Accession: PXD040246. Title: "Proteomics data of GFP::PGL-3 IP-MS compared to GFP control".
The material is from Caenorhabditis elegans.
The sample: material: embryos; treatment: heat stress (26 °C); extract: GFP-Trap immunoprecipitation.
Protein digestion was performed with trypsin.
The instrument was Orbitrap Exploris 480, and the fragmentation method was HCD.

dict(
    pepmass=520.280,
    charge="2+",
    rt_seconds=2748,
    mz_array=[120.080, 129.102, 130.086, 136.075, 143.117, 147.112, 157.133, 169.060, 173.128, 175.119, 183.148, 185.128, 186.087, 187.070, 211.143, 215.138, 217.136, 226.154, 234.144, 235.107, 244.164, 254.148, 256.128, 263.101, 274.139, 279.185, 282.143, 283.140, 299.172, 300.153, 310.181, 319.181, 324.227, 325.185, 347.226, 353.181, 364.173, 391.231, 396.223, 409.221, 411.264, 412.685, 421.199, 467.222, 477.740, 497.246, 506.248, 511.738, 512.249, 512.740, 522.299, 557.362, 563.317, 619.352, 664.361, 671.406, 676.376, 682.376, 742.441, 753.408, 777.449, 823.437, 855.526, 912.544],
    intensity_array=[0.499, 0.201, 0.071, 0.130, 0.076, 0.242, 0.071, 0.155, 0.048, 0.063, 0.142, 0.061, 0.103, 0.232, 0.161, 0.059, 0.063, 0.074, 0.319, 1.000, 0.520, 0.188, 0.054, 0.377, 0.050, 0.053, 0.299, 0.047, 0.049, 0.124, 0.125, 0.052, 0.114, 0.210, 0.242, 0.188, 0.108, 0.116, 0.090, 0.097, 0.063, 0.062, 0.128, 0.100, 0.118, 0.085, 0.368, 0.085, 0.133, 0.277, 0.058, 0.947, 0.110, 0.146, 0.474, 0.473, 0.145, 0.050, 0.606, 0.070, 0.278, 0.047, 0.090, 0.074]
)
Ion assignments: 147.11 y1, 244.16 y2, 391.23 y3, 563.32 y5, 664.36 y6, 777.45 y7, 263.10 b2, 129.10 y1-H2O, 130.09 y1-NH3, 226.15 y2-H2O, 235.11 a2, 256.13 int(TTA-H2O), 274.14 int(TTA), 120.08 immonium F
Proposed peptide: DFITTAFPK (confidence 90%)
Modifications: none; Formula: C50H74N10O14; Calculated monoisotopic mass: 1038.5386 Da; Backbone bonds with an ion: 6 of 8; Taxon: Caenorhabditis elegans; Measured neutral mass: 1038.545 Da